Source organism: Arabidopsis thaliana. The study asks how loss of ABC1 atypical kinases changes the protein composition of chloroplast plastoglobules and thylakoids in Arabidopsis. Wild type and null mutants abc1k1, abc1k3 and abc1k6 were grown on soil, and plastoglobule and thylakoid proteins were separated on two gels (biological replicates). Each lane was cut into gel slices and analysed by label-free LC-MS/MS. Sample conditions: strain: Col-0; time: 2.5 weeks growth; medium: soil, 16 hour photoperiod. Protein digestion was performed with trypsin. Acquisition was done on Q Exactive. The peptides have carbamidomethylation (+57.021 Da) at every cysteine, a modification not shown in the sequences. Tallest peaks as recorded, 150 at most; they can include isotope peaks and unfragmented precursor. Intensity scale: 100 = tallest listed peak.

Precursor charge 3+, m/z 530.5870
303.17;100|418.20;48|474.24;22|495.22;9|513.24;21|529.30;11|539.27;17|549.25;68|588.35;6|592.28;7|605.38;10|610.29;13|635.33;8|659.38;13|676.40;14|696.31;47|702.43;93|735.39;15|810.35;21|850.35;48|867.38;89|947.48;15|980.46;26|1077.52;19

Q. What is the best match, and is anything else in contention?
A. VYYSPLGNFMDQR
Est. probability: 99%
Alternatives: none

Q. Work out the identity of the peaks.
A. y2 at 303.17, y3 at 418.20, b4-H2O at 495.22, b4 at 513.24, y9^2 at 539.27, y4 at 549.25, b5-H2O at 592.28, b5 at 610.29, y5 at 696.31, y6 at 810.35, y7-NH3 at 850.35, y7 at 867.38, y8 at 980.46, y9 at 1077.52

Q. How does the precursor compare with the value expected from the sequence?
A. Computed m/z 530.5854, giving +3.0 ppm error.